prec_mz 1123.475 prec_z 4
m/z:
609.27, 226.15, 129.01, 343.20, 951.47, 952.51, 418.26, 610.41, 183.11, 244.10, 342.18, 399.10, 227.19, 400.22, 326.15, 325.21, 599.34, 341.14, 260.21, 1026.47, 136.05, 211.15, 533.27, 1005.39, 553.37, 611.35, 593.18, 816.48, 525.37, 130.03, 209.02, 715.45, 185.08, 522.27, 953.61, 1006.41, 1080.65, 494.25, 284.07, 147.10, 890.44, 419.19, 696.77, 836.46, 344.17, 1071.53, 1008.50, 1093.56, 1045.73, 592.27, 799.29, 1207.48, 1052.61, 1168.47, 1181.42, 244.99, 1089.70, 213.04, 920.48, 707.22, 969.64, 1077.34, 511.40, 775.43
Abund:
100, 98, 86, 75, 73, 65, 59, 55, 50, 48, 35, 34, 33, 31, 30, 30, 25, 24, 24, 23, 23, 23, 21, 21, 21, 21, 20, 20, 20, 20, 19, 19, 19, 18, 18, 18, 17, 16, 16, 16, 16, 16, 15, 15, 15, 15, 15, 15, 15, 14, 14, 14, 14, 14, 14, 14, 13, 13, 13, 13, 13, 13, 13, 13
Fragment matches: no ion series assigned
Call: not identified

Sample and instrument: The biological material was derived from Mus musculus. Spectra were acquired on Orbitrap Fusion Lumos. Fragments were measured at unit resolution, so match them within 0.5 m/z.